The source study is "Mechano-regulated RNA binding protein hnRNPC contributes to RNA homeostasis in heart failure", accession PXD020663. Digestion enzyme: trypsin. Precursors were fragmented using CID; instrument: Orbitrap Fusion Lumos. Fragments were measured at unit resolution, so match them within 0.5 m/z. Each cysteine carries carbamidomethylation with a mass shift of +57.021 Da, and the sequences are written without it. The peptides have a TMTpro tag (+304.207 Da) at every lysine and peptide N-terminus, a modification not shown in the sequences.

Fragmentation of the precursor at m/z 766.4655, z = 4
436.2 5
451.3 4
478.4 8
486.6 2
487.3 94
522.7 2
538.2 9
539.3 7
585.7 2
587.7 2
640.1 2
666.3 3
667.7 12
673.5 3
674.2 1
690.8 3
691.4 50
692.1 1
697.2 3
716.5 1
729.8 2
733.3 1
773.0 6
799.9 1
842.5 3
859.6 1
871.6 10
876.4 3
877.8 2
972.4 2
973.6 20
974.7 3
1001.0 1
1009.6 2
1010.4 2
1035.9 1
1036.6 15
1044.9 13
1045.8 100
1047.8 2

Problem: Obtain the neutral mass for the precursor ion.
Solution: First m/z − 1.00728, then × 4: 3061.833 Da.

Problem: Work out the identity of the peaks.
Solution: 451.3 [y1] | 487.3 [y6^2+] | 538.2 [y2] | 666.3 [y3] | 773.0 [b8^2+] | 871.6 [y13-H2O^2+ or y18-H2O^3+] | 876.4 [y5] | 973.6 [y6] | 974.7 [y6 M+1] | 1036.6 [b13-H2O^2+] | 1045.8 [b13^2+]

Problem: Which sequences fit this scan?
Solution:
* QLVKPEQLPIYTAPPLQSK (very high, 99%)

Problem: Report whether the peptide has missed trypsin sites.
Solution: Count: 0.

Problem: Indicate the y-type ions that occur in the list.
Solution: y1, y2, y3, y5 and y6.